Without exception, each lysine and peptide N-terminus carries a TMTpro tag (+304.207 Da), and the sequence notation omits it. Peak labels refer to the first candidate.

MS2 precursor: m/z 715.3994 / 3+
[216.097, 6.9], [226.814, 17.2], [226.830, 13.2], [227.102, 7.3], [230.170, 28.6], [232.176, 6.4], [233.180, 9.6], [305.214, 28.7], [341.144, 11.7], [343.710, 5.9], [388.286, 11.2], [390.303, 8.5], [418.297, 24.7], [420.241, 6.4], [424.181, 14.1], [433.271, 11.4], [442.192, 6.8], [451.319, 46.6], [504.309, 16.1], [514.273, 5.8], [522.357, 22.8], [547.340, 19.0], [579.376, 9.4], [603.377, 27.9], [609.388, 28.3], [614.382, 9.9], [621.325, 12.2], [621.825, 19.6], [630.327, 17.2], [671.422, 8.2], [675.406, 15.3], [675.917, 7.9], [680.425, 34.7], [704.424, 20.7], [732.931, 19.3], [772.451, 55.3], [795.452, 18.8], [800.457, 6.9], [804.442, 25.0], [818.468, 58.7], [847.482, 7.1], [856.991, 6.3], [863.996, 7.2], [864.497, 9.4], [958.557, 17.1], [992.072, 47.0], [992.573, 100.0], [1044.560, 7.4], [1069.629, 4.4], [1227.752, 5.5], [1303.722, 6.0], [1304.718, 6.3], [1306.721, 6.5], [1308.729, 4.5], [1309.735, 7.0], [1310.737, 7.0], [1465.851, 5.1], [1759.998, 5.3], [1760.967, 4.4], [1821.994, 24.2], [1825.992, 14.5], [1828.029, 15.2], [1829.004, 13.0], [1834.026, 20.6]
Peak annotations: 451.319 (y1 +K) | 522.357 (y2 +A) | 609.388 (y3 +S) | 772.451 (y4 +Y) | 433.271 (b1 +Q) | 504.309 (b2 +A) | 603.377 (b3 +V) | 704.424 (b4 +T) | 818.468 (b5 +N) | 1044.560 (b7 +PE) | 800.457 (b5-H2O) | 341.144 (int(NPE)) | 442.192 (int(TNPE)) | 305.214 (tag ion)
Peptide: QAVTNPENTIYSAK [0.99]
Calculated monoisotopic mass: 2143.1770 Da; Mass error: -0.3 ppm; Explained intensity: 32%; Cleavages seen: 10 of 13; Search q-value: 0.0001; Protein match: Chaperone protein DnaK (dnaK, Q6MNF8); Taxon: Bdellovibrio bacteriovorus; Precursor neutral mass: 2143.176 Da; Residues whose order the peaks leave open: P6-E7, N8-I10
Likely interfering peptide: LEQEIKDTQK (3+, m/z 715.43): 547.340 (b2) | 579.376 (y2) | 680.425 (y3) | 795.452 (y4) | 804.442 (b4) | 1227.752 (y5)

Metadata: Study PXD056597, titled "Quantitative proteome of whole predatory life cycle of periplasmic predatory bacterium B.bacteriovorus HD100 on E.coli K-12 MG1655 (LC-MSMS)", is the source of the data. The biological material was derived from Bdellovibrio bacteriovorus HD100. Sample conditions: strain: HD100 and K-12 MG1655; material: cell pellet; genotype: wild type; medium: Ca/HEPES buffer. Proteins were cut into peptides with trypsin. Instrument of acquisition: Orbitrap Fusion Lumos.